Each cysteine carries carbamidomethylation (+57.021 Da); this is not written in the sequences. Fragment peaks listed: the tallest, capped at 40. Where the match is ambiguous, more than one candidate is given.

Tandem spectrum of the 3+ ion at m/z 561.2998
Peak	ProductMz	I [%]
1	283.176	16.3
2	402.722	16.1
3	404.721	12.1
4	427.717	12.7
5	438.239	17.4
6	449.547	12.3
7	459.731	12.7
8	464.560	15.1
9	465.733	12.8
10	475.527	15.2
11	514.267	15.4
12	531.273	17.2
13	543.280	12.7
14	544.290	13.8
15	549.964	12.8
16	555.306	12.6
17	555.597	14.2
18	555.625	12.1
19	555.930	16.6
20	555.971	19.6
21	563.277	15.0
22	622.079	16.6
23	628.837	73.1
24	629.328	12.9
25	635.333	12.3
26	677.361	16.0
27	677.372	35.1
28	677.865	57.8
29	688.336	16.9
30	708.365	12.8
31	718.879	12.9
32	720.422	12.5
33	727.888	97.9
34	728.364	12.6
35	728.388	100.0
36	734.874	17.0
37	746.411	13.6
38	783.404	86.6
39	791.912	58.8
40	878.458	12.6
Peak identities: b8^2 402.722, b9^2 438.239, y5-17 544.290, prec-18^3 555.306, prec-17^3 555.625, y12^2 628.837, y13^2 677.361, y6 708.365, y14-18^2 718.879, y14^2 727.888, y14^2 M+1 728.388, y15-17^2 783.404, y15^2 791.912, y8 878.458
Match: VQTPHLGAAVM[Oxidation]TEAIK
ID confidence: 90%
Modifications: oxidation on M11 | Molecular formula: C73H124N20O23S | Share of listed intensity explained: 55% | Bonds covered: 7 of 15 | Taxon: Candidatus Lokiarchaeum | Neutral mass: 1680.878 Da

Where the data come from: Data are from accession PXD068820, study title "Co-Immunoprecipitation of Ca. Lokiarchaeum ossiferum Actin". Taxon: Candidatus Lokiarchaeum ossiferum. Recorded for this sample: material: formaldehyde-crosslinked cell lysate; treatment: anti-Lokiactin antibody pull-down; extract: immunoprecipitation, on-bead digest. The digestion used trypsin. Which instrument? timsTOF HT.